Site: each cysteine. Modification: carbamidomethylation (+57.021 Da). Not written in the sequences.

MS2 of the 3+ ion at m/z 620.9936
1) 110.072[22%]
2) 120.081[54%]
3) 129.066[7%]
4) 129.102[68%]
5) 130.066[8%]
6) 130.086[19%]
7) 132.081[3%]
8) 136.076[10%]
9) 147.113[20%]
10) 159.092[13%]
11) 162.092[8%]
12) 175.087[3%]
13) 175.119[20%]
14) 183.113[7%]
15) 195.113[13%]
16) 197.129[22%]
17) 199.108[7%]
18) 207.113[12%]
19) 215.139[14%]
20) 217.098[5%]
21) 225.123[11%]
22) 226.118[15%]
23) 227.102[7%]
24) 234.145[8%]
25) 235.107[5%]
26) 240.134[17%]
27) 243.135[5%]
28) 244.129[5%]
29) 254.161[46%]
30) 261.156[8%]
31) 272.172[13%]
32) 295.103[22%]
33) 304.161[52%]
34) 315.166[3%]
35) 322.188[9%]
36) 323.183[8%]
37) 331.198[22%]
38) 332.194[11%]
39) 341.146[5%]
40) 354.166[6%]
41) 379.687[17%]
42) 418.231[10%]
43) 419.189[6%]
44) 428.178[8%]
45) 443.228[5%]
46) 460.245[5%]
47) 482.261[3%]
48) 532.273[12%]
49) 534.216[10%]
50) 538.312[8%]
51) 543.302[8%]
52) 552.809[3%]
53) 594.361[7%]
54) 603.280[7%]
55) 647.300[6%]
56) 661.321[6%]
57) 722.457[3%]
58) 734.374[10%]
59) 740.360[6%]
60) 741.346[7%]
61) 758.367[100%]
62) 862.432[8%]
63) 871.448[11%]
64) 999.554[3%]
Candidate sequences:
  FSEKEIQKLPENSPSK - firm
PTMs: none
Calculated monoisotopic mass: 1859.9629 Da
Mass error: -2.1 ppm
Bond coverage: 11 of 15
Protein: ERO1-like protein beta (ERO1B, Q86YB8)
Organism: Homo sapiens
Observed mass: 1859.959 Da
Order not shown by the fragments: F1-S2, E3-I6
Assigned peaks:
1) 110.072[22%] (unknown)
2) 120.081[54%] (imm. F)
3) 129.066[7%] (unknown)
4) 129.102[68%] (y1-H2O)
5) 130.066[8%] (unknown)
6) 130.086[19%] (y1-NH3)
7) 132.081[3%] (unknown)
8) 136.076[10%] (unknown)
9) 147.113[20%] (y1)
10) 159.092[13%] (unknown)
11) 162.092[8%] (unknown)
12) 175.087[3%] (unknown)
13) 175.119[20%] (unknown)
14) 183.113[7%] (unknown)
15) 195.113[13%] (unknown)
16) 197.129[22%] (unknown)
17) 199.108[7%] (unknown)
18) 207.113[12%] (a2)
19) 215.139[14%] (unknown)
20) 217.098[5%] (b2-H2O)
21) 225.123[11%] (unknown)
22) 226.118[15%] (unknown)
23) 227.102[7%] (unknown)
24) 234.145[8%] (y2)
25) 235.107[5%] (b2)
26) 240.134[17%] (unknown)
27) 243.135[5%] (unknown)
28) 244.129[5%] (unknown)
29) 254.161[46%] (unknown)
30) 261.156[8%] (unknown)
31) 272.172[13%] (unknown)
32) 295.103[22%] (unknown)
33) 304.161[52%] (unknown)
34) 315.166[3%] (unknown)
35) 322.188[9%] (unknown)
36) 323.183[8%] (unknown)
37) 331.198[22%] (y3)
38) 332.194[11%] (unknown)
39) 341.146[5%] (int(PEN))
40) 354.166[6%] (unknown)
41) 379.687[17%] (y7(2+))
42) 418.231[10%] (y4)
43) 419.189[6%] (unknown)
44) 428.178[8%] (int(PENS))
45) 443.228[5%] (unknown)
46) 460.245[5%] (unknown)
47) 482.261[3%] (unknown)
48) 532.273[12%] (y5)
49) 534.216[10%] (unknown)
50) 538.312[8%] (unknown)
51) 543.302[8%] (b9-H2O(2+))
52) 552.809[3%] (unknown)
53) 594.361[7%] (unknown)
54) 603.280[7%] (b5-H2O)
55) 647.300[6%] (unknown)
56) 661.321[6%] (y6)
57) 722.457[3%] (unknown)
58) 734.374[10%] (b6)
59) 740.360[6%] (y7-H2O)
60) 741.346[7%] (y7-NH3)
61) 758.367[100%] (y7)
62) 862.432[8%] (b7)
63) 871.448[11%] (y8)
64) 999.554[3%] (y9)

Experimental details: Taxonomy: Homo sapiens. Fragmentation by HCD.